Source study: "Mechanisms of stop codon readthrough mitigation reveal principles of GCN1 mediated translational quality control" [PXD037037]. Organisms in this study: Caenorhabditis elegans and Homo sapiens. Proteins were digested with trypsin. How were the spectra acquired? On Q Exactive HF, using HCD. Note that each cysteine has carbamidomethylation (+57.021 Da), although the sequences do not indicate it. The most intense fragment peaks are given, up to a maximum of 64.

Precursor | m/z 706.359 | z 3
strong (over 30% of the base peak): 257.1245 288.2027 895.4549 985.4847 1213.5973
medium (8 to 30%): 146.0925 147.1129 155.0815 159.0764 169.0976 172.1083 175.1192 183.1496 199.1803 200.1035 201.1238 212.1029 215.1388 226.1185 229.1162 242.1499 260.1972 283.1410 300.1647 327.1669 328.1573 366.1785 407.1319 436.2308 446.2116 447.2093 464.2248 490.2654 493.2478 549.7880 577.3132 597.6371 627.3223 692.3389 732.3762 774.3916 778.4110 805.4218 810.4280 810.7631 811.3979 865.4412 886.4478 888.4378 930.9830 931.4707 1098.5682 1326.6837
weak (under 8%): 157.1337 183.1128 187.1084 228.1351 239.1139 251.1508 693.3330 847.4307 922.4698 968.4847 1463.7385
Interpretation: GAQAPAGTHLDLPNFHSDLR
Posterior probability: 0.99
Share of listed intensity explained: 66%
From protein: Kettin homolog (ketn-1, V6CLP5)
Residues: 1053-1072
Taxon: Caenorhabditis elegans
Measured neutral mass: 2116.055 Da
Order not shown by the fragments: G1-Q3, P5-T8, S17-D18
Matched peaks: 159.0764 internal GT, 169.0976 internal AP, 172.1083 internal AQ-CO, 175.1192 y1, 200.1035 internal AQ, 212.1029 internal PN, 226.1185 internal PAG, 239.1139 b3-H2O, 251.1508 internal HL, 257.1245 b3, 288.2027 y2, 300.1647 a4, 327.1669 internal PAGT, 328.1573 b4, 366.1785 internal HLD, 464.2248 internal PAGTH, 490.2654 y4, 493.2478 y8^2, 549.7880 y9^2, 577.3132 internal PAGTHL, 627.3223 y5, 732.3762 y12^2, 774.3916 y6, 886.4478 b10-H2O, 888.4378 y7, 895.4549 y16^2, 922.4698 y17-NH3^2, 930.9830 y17^2, 985.4847 y8, 1098.5682 y9, 1213.5973 y10, 1326.6837 y11, 1463.7385 y12